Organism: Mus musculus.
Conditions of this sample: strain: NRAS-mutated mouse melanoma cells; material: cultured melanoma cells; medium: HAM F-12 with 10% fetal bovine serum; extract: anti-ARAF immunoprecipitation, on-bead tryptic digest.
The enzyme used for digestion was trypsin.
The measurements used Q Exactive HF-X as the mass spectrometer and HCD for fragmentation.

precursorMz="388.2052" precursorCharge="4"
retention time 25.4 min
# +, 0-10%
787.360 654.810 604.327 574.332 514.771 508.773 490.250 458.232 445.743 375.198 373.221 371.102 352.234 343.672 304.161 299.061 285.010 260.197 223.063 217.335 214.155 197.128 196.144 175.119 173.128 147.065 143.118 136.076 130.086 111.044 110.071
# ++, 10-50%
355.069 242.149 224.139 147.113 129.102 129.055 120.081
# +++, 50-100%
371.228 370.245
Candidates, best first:
* LKEAETRAEFAER (almost certain, 99%)
PTMs: none | Error: +1.3 ppm | Share of listed intensity explained: 34% | Backbone bonds with an ion: 7 of 12 | Measured neutral mass: 1548.792 Da | Order not shown by the fragments: L1-K2, A4-E5, T6-E9
Identified fragments: {"175.12": "y1+", "304.16": "y2+", "375.20": "y3+", "490.25": "y8++", "654.81": "y11++", "371.23": "b3+", "514.77": "b9++", "458.23": "AETR internal", "120.08": "imm(F)"}